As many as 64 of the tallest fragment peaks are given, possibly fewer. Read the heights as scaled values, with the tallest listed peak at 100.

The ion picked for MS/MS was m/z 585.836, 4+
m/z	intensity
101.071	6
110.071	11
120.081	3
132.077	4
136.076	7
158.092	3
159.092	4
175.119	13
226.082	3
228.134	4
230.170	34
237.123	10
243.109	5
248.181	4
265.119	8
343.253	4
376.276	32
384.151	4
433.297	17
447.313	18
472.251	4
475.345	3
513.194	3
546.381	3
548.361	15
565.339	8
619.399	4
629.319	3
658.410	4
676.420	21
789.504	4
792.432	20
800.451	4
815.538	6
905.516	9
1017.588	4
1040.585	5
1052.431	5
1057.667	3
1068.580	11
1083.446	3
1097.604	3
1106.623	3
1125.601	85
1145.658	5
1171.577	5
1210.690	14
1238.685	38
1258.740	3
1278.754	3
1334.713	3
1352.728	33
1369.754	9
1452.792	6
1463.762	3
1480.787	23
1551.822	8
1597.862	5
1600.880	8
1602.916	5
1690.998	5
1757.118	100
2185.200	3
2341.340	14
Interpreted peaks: y1 (376.276), y2 (447.313), y3 (548.361), y4 (619.399), y5 (676.420), y6 (789.504), b5 (792.432), b6 (905.516), b7 (1068.580), b8 (1125.601), b9 (1238.685), b10 (1352.728), b11 (1480.787), b12 (1551.822), y5-H2O (658.410), b10-H2O (1334.713), b11-NH3 (1463.762), a7 (1040.585), a8 (1097.604), a9 (1210.690), a11 (1452.792), IN internal (228.134), NQ internal (243.109), Q immonium (101.071), H immonium (110.071), Y immonium (136.076), tag ion (230.170)
Sequence: (+229.16)-RPHGDIYGINQALGATAK(+229.16)
Chance of being right: 99%
PTMs: a TMT 6/10/11-plex tag on the N-terminus and a TMT 6/10/11-plex tag on K18; Elemental formula: C98[13C]8H172N28[15N]2O29; Protein match: Diacylglycerol kinase alpha (DGKA, P23743); Position in protein: 617-634; Order taken from the database: R1-D5

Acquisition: Sampled organism(s): Homo sapiens. Sample conditions: material: esophageal biopsy; multiplexed: Barrett's esophagus, paired adjacent normal and non-Barrett's control biopsies. Protease for the digest: trypsin. Measured on Q Exactive HF-X. The peak lists were processed by MaxQuant, which moves fragments of known charge to their 1+ m/z.